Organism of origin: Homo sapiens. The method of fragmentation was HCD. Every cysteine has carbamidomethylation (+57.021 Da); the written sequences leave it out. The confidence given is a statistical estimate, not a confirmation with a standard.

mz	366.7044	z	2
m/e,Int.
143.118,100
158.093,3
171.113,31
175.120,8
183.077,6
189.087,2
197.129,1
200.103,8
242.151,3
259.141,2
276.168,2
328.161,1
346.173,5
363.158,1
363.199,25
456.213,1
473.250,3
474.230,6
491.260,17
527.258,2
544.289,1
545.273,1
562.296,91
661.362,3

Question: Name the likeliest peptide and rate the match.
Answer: AVAQSTR, probability 0.99

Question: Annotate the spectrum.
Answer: 143.12 is a2 | 562.30 is y5 | 171.11 is b2 | 363.20 is y3 | 491.26 is y4 | 175.12 is y1 | 200.10 is int. AQ | 474.23 is y4-NH3 | 346.17 is y3-NH3 | 158.09 is y1-NH3 | 242.15 is b3 | 661.36 is y6 | 473.25 is y4-H2O | 276.17 is y2 | 259.14 is y2-NH3 | 189.09 is int. ST | 545.27 is y5-NH3 | 544.29 is y5-H2O

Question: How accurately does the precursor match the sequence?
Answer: m/z (calc) = 366.7036; error = +2.2 ppm.

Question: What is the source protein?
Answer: Triosephosphate isomerase (TPI1, P60174), residues 200 to 206.